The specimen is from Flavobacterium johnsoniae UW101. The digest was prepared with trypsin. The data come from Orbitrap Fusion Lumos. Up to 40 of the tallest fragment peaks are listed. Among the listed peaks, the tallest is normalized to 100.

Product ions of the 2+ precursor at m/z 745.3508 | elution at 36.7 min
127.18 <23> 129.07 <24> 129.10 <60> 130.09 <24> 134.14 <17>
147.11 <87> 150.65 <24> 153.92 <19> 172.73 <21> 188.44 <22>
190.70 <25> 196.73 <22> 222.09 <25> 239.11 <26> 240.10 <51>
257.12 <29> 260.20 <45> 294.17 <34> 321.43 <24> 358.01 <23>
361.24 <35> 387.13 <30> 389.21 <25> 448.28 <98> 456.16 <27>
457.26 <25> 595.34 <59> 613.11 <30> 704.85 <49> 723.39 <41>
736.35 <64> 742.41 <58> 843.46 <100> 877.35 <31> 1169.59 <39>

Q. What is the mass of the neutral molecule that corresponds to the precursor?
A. 1488.687 Da, obtained as 2 × (m/z − 1.00728).

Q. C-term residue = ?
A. It is lysine (K).

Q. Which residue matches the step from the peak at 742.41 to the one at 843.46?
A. It works out to 101.05, which fits threonine (T) (residue mass 101.05).

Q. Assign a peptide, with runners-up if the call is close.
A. QQM[Oxidation]NETFFSTLK
Posterior probability: 0.99

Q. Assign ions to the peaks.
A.
ion	m/z
y1	147.11
y2	260.20
y3	361.24
y4	448.28
y5	595.34
y6	742.41
y7	843.46
b2	257.12
y1-H2O	129.10
y1-NH3	130.09
b2-H2O	239.11
b2-NH3	240.10
b3-NH3	387.13
b7-H2O	877.35
parent-H2O 2+	736.35